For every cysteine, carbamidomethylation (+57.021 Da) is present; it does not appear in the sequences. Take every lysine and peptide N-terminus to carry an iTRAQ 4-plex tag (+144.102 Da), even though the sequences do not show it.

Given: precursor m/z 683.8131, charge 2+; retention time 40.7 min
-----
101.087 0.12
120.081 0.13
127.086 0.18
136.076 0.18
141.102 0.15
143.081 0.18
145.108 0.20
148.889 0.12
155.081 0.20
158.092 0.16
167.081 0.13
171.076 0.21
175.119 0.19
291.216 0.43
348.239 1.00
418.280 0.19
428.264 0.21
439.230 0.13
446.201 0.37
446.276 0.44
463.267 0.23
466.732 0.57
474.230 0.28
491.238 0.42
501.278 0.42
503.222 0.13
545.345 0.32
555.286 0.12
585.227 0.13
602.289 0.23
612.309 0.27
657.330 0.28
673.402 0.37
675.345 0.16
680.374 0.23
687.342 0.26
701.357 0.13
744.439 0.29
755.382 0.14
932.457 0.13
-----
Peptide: LGADMEDVCGR
Reliability: 0.90
PTMs: only the fixed ones; Chemical formula: C51[13C]3H91N16[15N]O20S2; Calculated monoisotopic mass: 1365.6139 Da; Error: -1.6 ppm; Intensity explained: 14%; Backbone bonds with an ion: 3 of 10; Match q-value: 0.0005; Protein: Apolipoprotein E (APOE, P02649); Position in protein: 122-132
Fragment ions: b4 = 501.278; y4 = 491.238; tag ion = 145.108; y1 = 175.119; y1-NH3 = 158.092

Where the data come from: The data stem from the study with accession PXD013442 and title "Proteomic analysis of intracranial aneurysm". The sample originates from Homo sapiens. Recorded for this sample: material: brain vessel tissue; groups in itraq mix: control and three intracranial aneurysm subgroups (pooled). Peptides were produced with trypsin as the protease. Spectra from LTQ Orbitrap, fragmentation method HCD.